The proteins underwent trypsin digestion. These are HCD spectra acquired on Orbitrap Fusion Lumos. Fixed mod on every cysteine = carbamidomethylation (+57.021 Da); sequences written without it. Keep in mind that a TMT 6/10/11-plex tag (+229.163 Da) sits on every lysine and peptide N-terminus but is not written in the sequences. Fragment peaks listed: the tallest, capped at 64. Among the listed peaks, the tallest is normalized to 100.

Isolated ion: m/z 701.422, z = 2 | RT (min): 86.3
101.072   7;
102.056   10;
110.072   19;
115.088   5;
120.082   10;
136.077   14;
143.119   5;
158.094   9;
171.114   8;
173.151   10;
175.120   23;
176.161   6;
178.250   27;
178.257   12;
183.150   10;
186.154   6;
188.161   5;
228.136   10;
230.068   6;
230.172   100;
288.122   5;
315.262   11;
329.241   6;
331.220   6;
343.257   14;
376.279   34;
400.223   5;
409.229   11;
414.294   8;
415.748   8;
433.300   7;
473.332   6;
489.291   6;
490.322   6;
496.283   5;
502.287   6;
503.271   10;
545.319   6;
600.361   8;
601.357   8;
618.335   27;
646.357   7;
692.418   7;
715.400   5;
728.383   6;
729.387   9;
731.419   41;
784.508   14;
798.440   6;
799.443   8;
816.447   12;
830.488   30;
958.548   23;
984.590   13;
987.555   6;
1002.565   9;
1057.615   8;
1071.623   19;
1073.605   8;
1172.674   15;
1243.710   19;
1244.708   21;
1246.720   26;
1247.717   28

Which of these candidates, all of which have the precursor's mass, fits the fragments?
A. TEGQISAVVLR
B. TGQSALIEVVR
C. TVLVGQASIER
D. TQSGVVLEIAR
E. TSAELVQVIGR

Option E: TSAELVQVIGR. A count of matched b and y ions gives 3 for A, 3 for B, 3 for C, 4 for D and 11 for E.

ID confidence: 0.99
Fragment annotation:
ion	m/z
Imm-Q	101.072
Imm-E	102.056
y(1)-NH3	158.094
y(1)	175.120
whole tag	230.172
internal SAE	288.122
b(1)	331.220
b(3)	489.291
b(4)	618.335
precursor-H2O++	692.418
b(5)	731.419
y(7)	784.508
b(6)	830.488
b(7)	958.548
y(9)	984.590
b(8)	1057.615
y(10)	1071.623